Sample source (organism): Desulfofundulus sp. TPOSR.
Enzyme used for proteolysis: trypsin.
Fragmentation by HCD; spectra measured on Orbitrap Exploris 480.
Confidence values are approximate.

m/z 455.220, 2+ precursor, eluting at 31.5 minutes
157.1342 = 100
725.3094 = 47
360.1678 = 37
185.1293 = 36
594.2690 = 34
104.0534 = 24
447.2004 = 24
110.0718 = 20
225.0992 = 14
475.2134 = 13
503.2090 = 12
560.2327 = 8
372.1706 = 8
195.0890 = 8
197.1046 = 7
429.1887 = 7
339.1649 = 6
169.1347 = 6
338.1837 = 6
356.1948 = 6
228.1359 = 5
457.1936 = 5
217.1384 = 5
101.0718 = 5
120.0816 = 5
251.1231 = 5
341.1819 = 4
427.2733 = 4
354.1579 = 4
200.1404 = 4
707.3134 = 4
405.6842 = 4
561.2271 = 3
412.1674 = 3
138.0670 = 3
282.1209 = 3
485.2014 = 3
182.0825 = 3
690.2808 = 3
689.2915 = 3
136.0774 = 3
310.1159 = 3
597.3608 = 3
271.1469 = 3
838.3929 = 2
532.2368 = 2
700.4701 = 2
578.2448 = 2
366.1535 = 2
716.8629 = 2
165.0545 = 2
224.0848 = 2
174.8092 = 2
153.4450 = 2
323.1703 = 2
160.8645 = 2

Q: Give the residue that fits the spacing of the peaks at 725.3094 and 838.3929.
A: Peak-to-peak difference 113.0835; matches leucine or isoleucine (L/I), residue mass 113.0841.

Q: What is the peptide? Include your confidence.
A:
1. ALMFSHGF	secure, 99%

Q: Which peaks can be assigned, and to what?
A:
y3 360.1678
y4 447.2004
y5 594.2690
y6 725.3094
y7 838.3929
b2 185.1293
y4-H2O 429.1887
a2 157.1342
internal HG 195.0890
internal SH-CO 197.1046
internal SH 225.0992
internal SHG 282.1209
internal FSH-H2O 354.1579
internal FSH 372.1706
internal MFSH 503.2090
imm. M 104.0534
imm. H 110.0718
imm. F 120.0816

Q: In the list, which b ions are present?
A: b2.